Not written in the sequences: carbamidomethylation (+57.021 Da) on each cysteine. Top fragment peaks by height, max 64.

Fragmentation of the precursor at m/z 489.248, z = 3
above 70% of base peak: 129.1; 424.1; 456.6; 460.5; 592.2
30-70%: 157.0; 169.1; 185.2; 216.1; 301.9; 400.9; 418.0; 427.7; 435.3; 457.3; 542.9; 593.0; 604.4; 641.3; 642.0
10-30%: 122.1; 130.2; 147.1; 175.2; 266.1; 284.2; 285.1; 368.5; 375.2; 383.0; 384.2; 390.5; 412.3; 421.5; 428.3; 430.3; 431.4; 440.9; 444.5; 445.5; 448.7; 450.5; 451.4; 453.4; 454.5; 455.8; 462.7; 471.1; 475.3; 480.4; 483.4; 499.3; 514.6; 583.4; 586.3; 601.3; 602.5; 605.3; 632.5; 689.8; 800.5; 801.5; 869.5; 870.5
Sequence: SPVSKS[+79.9663]PVEEKAK (prob. 95%)
Intensity explained: 51%
Backbone bonds with an ion: 8 of 12
Protein's organism: Homo sapiens
Measured neutral mass: 1464.722 Da
Ion assignments:
mz,ion
129.1,y1-H2O
147.1,y1
157.0,a2
185.2,b2
266.1,b3-H2O
284.2,b3
383.0,b8-H3PO4++
400.9,y7++
456.6,precursor-H3PO4+++
460.5,y12+++
475.3,y4
483.4,precursor-H2O+++
499.3,b5
542.9,y10-H3PO4++
586.3,y5-H2O
592.2,y10++
604.4,y5
605.3,y5 isotope
641.3,y11++
689.8,y12++
800.5,y7
801.5,y7 isotope
869.5,y8-H3PO4
870.5,y8-H3PO4 isotope

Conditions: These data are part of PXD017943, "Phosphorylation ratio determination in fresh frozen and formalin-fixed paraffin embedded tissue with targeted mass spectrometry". The origin of the sample is Homo sapiens. Conditions of this sample: material: formalin-fixed paraffin-embedded brain tissue; clinical group: normal brain. The peptides were measured on Orbitrap Fusion Lumos. Low-resolution MS/MS; allow 0.5 m/z on fragment masses.